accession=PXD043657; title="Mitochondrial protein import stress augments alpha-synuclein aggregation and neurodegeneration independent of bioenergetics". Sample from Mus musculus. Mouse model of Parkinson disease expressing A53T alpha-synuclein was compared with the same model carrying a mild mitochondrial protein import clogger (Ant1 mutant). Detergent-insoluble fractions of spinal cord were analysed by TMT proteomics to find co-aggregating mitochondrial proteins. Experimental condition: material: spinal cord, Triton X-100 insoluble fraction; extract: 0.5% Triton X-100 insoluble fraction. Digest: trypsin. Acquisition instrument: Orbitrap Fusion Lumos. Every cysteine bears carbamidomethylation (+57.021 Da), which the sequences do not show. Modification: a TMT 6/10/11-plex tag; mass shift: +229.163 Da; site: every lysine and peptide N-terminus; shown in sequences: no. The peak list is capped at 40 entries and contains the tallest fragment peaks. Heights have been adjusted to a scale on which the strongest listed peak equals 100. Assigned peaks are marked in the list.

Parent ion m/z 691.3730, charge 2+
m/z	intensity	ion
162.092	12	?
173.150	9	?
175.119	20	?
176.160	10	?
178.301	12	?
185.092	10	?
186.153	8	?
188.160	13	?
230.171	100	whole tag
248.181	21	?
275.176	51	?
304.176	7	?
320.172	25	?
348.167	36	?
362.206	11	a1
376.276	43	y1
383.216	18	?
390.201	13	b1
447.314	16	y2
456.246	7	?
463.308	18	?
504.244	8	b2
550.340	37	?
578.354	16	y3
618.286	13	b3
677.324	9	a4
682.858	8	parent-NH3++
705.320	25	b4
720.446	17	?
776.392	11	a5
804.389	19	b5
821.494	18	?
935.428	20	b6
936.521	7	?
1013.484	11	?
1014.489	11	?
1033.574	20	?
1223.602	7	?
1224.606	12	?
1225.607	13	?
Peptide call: CNNSVMAK - 0.99
Modified residues: only the fixed ones | Monoisotopic mass: 1380.7259 Da | From protein: Cytospin-B (Specc1, Q5SXY1) | Taxon: Mus musculus | Neutral mass: 1380.731 Da